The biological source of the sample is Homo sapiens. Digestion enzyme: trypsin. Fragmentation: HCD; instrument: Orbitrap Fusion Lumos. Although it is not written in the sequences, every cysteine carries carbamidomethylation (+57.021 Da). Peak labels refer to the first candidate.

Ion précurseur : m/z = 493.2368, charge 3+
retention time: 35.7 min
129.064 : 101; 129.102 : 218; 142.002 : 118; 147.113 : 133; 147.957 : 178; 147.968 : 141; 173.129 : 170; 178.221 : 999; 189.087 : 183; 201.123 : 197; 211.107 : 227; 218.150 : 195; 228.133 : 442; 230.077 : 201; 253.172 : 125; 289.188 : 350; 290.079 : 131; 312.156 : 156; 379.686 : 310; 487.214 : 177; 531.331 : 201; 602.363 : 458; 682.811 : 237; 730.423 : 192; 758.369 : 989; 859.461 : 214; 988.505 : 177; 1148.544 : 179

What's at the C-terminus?
K, that is, lysine.

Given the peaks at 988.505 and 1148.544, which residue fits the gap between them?
A difference of 160.039 is observed; it matches cysteine (C) with carbamidomethylation, residue mass 160.031.

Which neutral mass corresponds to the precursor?
It comes to 1476.689 Da, via (m/z − 1.00728) × 3.

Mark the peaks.
147.113 y1 +K, 218.150 y2 +A, 289.188 y3 +A, 531.331 y4 +K[GG], 602.363 y5 +A, 730.423 y6 +Q, 859.461 y7 +E, 988.505 y8 +E, 1148.544 y9 +C, 682.811 y11 2+ +SE, 201.123 b2 +LS, 129.102 y1-H2O, 312.156 b3-H2O, 173.129 a2

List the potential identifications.
LSECEEQAK[GG]AAK - 0.99

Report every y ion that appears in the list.
y1, y2, y3, y4, y5, y6, y7, y8, y9 and y11.

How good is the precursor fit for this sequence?
The theoretical value, m/z 493.2366, yields a relative error of +0.5 ppm.

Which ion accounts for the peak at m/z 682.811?
The identity of the m/z 682.811 peak is y11 2+: the last 11 residues (SECEEQAKAAK), charge 2+.

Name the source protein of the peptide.
Staphylococcal nuclease domain-containing protein 1 (SND1, Q7KZF4), residues 149 to 160.